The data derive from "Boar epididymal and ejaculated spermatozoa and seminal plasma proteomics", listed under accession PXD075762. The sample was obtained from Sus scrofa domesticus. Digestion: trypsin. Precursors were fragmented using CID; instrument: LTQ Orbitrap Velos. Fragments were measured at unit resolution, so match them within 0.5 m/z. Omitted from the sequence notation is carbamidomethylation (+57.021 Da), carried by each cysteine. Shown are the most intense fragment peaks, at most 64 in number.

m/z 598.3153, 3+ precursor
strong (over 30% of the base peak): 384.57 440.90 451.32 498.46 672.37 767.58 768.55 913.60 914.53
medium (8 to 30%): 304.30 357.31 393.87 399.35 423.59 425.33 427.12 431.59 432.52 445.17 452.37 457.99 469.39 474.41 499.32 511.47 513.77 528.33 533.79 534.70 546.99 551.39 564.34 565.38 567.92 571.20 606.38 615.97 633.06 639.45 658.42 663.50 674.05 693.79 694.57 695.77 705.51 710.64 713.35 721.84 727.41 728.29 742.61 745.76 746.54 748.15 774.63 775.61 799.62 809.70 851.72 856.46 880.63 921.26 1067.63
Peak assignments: 304.30 [y2 +ER]; 451.32 [y3 +F]; 564.34 [y4 +L]; 727.41 [y5 +Y]; 856.46 [y6 +E]; 913.60 [y7 +G]; 357.31 [b3 +RLS]; 511.47 [b5 +GP]; 639.45 [b6 +Q]; 767.58 [b8 +AG]; 384.57 [b8(2+)]; 880.63 [b9 +L]; 440.90 [b9(2+)]; 469.39 [b10(2+) +G]; 745.76 [b14(2+)]; 452.37 [y3 13C]; 728.29 [y5 13C]; 914.53 [y7 13C]
Rank 1: RLSGPQAGLGEYLFER - very high
Calculated mass: 1791.9268 Da; Precursor mass error: -1.5 ppm; Share of listed intensity explained: 40%; Cleavages seen: 10 of 15; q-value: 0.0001; Measured neutral mass: 1791.924 Da; Order not shown by the fragments: R1-S3, G4-P5, A7-G8, E15-R16